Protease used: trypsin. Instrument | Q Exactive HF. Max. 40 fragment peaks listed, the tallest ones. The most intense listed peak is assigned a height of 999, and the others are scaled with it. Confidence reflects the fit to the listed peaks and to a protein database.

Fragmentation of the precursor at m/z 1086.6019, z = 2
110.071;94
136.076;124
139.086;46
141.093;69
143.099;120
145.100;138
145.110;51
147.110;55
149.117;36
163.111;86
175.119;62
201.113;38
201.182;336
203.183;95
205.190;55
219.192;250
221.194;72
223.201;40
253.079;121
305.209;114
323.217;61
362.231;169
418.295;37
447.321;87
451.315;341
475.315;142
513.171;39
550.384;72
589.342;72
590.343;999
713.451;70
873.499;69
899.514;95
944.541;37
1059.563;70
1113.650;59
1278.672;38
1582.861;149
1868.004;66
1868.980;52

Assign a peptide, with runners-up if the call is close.
(itraq8)-GLDPSVADTIGEYVK(itraq8)
Match confidence: confident

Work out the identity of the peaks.
451.315 = y1; 550.384 = y2; 713.451 = y3; 899.514 = y5; 1113.650 = y7; 1582.861 = y12; 362.231 = b1; 475.315 = b2; 590.343 = b3; 873.499 = b6; 944.541 = b7; 1059.563 = b8; 447.321 = a2; 136.076 = imm Y

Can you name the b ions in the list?
b1, b2, b3, b6, b7 and b8.

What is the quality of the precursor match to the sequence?
A theoretical m/z of 1086.6040 puts the error at -2.0 ppm.

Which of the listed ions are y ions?
y1, y2, y3, y5, y7 and y12.